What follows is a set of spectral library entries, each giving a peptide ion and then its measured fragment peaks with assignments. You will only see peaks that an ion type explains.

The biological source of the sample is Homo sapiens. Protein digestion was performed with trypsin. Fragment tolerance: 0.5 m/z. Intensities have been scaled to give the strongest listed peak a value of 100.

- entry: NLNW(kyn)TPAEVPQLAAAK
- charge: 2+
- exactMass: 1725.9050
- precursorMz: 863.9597
m/z (Th)|rel. int.|Ion
515.3|2|b_4-17
532.4|3|b_4
615.3|9|b_5-18
616.3|13|b_5-17
617.2|4|b_5-17 M+1
633.3|28|b_5
634.3|8|b_5 M+1
698.5|22|y_7
699.4|7|y_7 M+1
797.5|8|y_8
798.5|3|y_8 M+1
855.2|5|prec-18^2
1011.6|3|b_9-18
1012.4|6|b_9-17
1013.5|2|b_9-17 M+1
1029.5|6|b_9
1030.5|4|b_9 M+1
1094.6|100|y_11
1095.7|65|y_11 M+1
1195.7|10|y_12
1368.7|2|y_13-17
1385.7|2|y_13
1580.8|1|b_15
Conf.: 90%

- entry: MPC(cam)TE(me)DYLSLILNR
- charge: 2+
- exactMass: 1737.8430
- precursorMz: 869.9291
m/z (Th)|rel. int.|Ion
402.2|46|y_3
515.4|78|y_4
516.4|20|y_4 M+1
628.6|45|y_5
715.7|94|y_6
716.7|37|y_6 M+1
748.3|22|b_6
804.7|100|y_13^2
828.9|85|y_7
829.7|52|y_7 M+1
991.6|50|y_8
1024.4|15|b_8
1106.8|54|y_9
1108.0|29|y_9 M+1
1206.6|23|b_10-18
1249.8|33|y_10
1250.8|14|y_10 M+1
1351.0|34|y_11
1352.1|17|y_11 M+1
Conf.: 85%

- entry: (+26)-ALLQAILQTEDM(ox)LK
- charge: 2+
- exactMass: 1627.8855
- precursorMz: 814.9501
m/z (Th)|rel. int.|Ion
633.5|17|y_5-18
636.5|60|b_6
644.6|7|y_11-18^2
651.5|48|y_5
701.1|18|y_12-18^2
749.5|54|b_7
752.5|25|y_6
766.8|18|y_13^2
880.5|100|y_7
978.6|22|b_9
1089.6|22|y_9-17 or b_10-18
1106.6|19|y_9
1305.8|11|y_11
1482.8|26|b_13
Conf.: 90%